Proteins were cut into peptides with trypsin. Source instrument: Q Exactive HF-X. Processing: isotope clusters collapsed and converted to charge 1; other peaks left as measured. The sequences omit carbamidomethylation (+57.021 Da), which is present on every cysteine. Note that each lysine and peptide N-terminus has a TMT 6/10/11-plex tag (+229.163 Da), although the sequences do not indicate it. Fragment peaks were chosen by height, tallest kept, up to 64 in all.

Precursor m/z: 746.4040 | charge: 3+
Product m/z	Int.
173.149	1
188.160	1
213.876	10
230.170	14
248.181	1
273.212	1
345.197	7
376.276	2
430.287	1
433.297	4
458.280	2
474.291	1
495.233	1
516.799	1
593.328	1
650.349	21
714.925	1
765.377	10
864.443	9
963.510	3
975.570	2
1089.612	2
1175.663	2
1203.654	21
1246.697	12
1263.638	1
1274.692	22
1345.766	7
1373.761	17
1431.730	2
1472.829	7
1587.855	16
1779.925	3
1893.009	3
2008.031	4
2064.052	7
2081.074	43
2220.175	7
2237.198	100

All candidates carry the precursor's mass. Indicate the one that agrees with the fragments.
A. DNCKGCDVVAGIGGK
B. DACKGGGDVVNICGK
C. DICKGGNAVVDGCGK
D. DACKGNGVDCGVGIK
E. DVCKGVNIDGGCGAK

Best fit: C
For the b and y ions, the match counts are 4 for A, 5 for B, 19 for C, 3 for D and 3 for E.

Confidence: 0.99
Peak assignments: 230.170 [whole tag], 345.197 [b1], 376.276 [y1], 430.287 [a2], 433.297 [y2], 458.280 [b2], 516.799 [b5 2+], 593.328 [y3], 650.349 [y4], 765.377 [y5], 864.443 [y6], 963.510 [y7], 975.570 [b4], 1089.612 [b6], 1175.663 [a7], 1203.654 [b7], 1246.697 [a8], 1274.692 [b8], 1345.766 [a9], 1373.761 [b9], 1472.829 [b10], 1587.855 [b11], 1779.925 [y13], 1893.009 [y14], 2237.198 [parent]